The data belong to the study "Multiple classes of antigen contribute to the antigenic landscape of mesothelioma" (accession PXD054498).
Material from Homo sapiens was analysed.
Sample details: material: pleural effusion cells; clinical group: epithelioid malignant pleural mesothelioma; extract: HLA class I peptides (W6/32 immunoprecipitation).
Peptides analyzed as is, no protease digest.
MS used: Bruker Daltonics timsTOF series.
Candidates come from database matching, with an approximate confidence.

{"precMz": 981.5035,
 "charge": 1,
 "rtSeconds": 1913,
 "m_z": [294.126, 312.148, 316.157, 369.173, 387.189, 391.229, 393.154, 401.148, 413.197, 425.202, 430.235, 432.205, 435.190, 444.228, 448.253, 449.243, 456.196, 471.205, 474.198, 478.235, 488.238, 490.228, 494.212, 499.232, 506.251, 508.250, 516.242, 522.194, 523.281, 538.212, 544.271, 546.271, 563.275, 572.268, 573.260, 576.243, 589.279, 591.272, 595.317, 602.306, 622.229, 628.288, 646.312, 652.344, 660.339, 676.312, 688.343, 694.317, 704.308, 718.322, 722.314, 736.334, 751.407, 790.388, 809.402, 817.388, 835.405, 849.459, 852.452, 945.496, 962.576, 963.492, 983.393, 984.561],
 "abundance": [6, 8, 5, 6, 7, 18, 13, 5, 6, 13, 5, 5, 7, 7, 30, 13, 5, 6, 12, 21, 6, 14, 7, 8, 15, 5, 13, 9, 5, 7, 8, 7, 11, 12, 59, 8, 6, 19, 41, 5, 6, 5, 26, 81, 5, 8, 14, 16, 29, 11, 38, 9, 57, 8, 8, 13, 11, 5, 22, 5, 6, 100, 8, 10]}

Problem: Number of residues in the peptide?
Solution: Number of residues: 9.

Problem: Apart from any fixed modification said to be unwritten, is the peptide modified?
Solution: No.

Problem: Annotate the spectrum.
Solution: 391.229 is y3 +MLK, 448.253 is y4 +G, 595.317 is y5 +F, 652.344 is y6 +G, 751.407 is y7 +V, 852.452 is y8 +T, 387.189 is b4, 591.272 is b6 +FG, 722.314 is b7 +M, 835.405 is b8 +L, 369.173 is b4-18, 516.242 is b5-18, 573.260 is b6-18, 704.308 is b7-18, 817.388 is b8-18, 563.275 is a6, 694.317 is a7, 963.492 is p-18, 393.154 is GFGM internal

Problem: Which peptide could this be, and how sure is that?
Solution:
* ETVGFGMLK: 99%

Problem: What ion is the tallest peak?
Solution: The identity of the m/z 963.492 peak is p-18: the whole peptide after loss of water.